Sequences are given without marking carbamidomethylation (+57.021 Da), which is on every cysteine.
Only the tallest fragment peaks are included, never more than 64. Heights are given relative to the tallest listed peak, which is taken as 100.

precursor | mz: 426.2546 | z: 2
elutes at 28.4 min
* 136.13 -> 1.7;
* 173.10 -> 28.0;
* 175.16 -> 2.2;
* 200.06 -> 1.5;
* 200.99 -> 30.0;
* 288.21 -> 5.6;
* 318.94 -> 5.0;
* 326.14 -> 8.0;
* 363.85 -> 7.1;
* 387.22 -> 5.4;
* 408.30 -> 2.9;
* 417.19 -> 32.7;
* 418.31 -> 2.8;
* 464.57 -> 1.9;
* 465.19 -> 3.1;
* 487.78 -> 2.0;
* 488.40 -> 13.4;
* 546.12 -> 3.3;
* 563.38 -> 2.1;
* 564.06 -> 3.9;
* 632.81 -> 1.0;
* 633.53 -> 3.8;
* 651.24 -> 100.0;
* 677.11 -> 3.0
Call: SLYTVIR
Probability: 99%
Mods: none | Cleavages seen: 5 of 6 | Source protein: Small ribosomal subunit protein uS10 (rpsJ, A0A2T5IPA1) | Location: 47-53 | Residues whose order the peaks leave open: S1-L2
Fragment matches: 175.16: y1+; 288.21: y2+; 387.22: y3+; 488.40: y4+; 651.24: y5+; 326.14: y5++; 200.99: b2+; 465.19: b4+; 564.06: b5+; 677.11: b6+; 546.12: b5-H2O+; 173.10: a2+; 417.19: parent-H2O++; 136.13: imm Y

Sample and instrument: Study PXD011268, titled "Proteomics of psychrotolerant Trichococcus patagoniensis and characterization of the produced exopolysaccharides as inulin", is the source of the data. The specimen is from Trichococcus patagoniensis. Experimental condition: strain: DSM 18806T; material: cells; treatment: growth at 30 °C; extract: French press lysate, in-gel tryptic digest; fraction: gel slice d. Proteolysis was carried out with trypsin. Acquisition details: instrument LTQ Orbitrap, fragmentation CID. Fragment masses are of low resolution, good to about 0.5 m/z.